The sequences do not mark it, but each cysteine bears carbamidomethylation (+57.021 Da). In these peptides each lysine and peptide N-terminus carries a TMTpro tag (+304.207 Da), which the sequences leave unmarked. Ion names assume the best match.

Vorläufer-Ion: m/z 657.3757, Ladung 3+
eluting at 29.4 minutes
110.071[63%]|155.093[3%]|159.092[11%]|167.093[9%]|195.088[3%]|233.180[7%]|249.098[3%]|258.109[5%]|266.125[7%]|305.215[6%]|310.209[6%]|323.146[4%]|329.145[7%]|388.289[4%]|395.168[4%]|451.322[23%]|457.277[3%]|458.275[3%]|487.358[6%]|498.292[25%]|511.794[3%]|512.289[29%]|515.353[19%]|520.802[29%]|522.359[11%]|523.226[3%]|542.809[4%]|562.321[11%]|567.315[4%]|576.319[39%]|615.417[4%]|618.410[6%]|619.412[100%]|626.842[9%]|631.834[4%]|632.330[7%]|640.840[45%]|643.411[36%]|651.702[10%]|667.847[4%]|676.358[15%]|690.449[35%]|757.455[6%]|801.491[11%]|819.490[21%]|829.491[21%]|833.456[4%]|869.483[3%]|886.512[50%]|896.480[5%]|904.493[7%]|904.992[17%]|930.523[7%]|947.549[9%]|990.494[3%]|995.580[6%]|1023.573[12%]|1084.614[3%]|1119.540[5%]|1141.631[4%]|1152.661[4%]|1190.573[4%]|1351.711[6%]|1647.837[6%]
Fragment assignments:
ion	m/z
y3	619.41
imm. H	110.07
b5	886.51
b8++	640.84
b7++	576.32
b3	643.41
y4	690.45
b6++	512.29
y1	451.32
b4	829.49
y5	819.49
b2	515.35
b9++	676.36
b6	1023.57
y2	522.36
a4	801.49
imm. W	159.09
parent-NH3+++	651.70
y6	947.55
GH-CO internal	167.09
y6-NH3	930.52
b8-NH3++	632.33
QEA internal	329.15
HQ internal	266.13
y3++	310.21
a2	487.36
a6	995.58
cleaved tag	305.22
b9	1351.71
QE internal	258.11
b8-H2O++	631.83
HQE internal	395.17
y7++	542.81
a3	615.42
y8	1141.63
b9-NH3++	667.85
GHQ internal	323.15
b7-H2O++	567.32
GH internal	195.09
b5-NH3	869.48
y7	1084.61
Best hit: PIQWGHQEAPAK
Conf.: 99%
Alternative assignments: none close
Formula: C78[13C]14H142N20[15N]4O23 | Theoretical neutral mass: 1969.1031 Da | Mass error: +1.1 ppm | Matched intensity: 80% | From protein: Acyl-coenzyme A synthetase ACSM2, mitochondrial (Acsm2, Q8K0L3) | Organism: Mus musculus | Observed mass: 1969.105 Da | Peptide ends: one end was not made by the enzyme

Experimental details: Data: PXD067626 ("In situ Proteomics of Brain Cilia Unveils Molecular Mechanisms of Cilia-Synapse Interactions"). The sample was sourced from Mus musculus. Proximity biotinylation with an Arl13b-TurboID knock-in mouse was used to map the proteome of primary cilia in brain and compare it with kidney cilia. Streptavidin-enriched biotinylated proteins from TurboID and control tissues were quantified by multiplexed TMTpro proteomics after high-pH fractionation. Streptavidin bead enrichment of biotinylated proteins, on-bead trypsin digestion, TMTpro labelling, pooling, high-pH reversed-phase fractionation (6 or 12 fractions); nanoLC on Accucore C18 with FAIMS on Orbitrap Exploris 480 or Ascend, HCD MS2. Experimental condition: extract: streptavidin-enriched biotinylated proteins; fraction: fraction 6. Digestion: trypsin. Fragmentation was carried out by HCD.